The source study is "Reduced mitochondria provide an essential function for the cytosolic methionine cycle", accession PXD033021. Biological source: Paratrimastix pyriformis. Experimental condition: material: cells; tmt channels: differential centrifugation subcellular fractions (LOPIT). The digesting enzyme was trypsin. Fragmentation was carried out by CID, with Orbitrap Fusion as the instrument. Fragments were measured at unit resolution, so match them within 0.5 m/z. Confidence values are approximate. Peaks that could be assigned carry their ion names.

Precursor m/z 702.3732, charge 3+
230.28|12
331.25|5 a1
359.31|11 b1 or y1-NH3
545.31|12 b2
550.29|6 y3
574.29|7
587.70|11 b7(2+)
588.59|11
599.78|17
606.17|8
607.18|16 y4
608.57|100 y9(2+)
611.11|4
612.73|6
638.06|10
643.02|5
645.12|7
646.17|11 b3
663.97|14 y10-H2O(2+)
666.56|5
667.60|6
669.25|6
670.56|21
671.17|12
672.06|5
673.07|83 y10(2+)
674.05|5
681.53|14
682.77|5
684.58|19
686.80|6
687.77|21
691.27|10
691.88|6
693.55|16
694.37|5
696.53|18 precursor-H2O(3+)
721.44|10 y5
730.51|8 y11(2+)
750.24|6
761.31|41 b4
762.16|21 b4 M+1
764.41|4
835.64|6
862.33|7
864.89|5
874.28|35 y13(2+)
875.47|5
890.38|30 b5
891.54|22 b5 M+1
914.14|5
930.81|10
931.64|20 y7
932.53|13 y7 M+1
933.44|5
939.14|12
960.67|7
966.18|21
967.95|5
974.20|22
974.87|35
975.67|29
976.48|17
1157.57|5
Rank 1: [TMT6plex]-EWTDEQRPINGSSK[TMT6plex] 0.99
Molecular formula: C85[13C]8H147N23[15N]2O30
Precursor mass error: +1.1 ppm
Matched intensity: 51%
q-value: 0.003
Residues whose order the peaks leave open: Q6-R7, P8-I9, S12-K14